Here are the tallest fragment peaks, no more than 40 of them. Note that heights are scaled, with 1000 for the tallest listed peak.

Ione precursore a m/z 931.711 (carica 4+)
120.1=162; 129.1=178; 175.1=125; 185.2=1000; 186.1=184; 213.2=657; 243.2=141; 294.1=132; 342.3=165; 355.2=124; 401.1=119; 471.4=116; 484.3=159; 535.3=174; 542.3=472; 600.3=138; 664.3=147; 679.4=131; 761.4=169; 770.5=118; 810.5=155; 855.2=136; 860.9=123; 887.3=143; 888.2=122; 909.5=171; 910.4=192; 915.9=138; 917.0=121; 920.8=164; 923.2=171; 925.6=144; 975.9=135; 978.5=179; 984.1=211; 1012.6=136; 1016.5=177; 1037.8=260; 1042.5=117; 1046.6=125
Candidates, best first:
1. RVVEGTQFEC[Carbamidomethyl]LK[Carbamidomethyl]DTFVGPTLIAYSM[Oxidation]EHPGAAAR (less likely, 35%)
Measured neutral mass: 3722.815 Da
Peak labels:
immonium F: 120.1
y1: 175.1
b3: 355.2
b4: 484.3
y6: 542.3
y7: 679.4
b7: 770.5
b13(2+): 810.5
b14(2+): 860.9
b16(2+): 984.1
b17(2+): 1012.6
y10: 1042.5
b9: 1046.6

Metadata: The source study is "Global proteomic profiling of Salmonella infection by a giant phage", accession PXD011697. Sample conditions: organism: Salmonella enterica serovar Typhimurium; material: cells; medium: M9CA medium with glucose. Digestion enzyme: trypsin. Instrument | Orbitrap Fusion Lumos. MS2 resolution: low (0.5 m/z tolerance).